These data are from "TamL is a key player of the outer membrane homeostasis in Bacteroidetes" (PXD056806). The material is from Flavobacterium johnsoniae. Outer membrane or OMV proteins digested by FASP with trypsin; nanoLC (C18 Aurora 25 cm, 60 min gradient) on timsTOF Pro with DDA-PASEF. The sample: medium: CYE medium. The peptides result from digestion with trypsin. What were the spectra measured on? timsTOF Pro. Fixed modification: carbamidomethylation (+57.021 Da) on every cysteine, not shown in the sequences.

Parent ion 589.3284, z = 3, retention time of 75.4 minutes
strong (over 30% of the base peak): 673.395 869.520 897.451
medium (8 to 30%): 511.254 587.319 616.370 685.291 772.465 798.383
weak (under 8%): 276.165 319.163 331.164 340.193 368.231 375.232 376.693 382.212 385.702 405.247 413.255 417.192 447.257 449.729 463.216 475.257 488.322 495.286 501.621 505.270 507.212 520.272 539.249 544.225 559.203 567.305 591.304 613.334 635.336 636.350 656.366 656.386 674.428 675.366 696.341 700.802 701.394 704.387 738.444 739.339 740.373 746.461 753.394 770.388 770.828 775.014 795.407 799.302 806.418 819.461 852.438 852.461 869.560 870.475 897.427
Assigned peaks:
- 276.165: y2
- 375.232: y3
- 488.322: y4
- 539.249: internal YFDL
- 616.370: y5
- 656.366: y6-NH3
- 673.395: y6
- 685.291: b5
- 770.388: a6
- 772.465: y7
- 798.383: b6
- 869.520: y8
- 897.451: b7
Proposed peptide: MKYFDLVPVGQLVTR (99%)
Mods: none
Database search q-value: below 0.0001
Residues the ladder does not order: M1-D5, T14-R15